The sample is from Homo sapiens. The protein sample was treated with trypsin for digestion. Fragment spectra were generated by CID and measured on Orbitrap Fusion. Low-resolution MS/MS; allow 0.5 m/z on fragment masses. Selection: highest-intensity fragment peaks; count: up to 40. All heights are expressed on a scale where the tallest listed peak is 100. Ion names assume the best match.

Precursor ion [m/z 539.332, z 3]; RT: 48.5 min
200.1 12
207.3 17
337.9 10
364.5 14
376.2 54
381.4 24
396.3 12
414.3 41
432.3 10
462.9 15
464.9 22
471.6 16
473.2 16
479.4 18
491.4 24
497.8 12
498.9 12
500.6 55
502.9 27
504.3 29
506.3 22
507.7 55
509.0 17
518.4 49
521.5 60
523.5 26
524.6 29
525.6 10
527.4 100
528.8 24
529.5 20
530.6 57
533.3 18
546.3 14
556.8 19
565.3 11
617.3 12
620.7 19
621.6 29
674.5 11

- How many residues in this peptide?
  Residue count: 11.

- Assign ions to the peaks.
  376.2,y1
546.3,y2
617.3,y3
674.5,y4
337.9,y4^2+
381.4,y5^2+
414.3,b2
364.5,b5^2+
500.6,b8^2+
396.3,b2-H2O

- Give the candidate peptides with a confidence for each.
  #1 (+229.16)-SPSLLQSGAK(+42.01)K(+229.16), high, 99%

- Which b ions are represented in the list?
  b2, b5 and b8.

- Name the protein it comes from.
  Myb-binding protein 1A (MYBBP1A, Q9BQG0), residues 1308 to 1318.

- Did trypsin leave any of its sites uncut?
  There are none.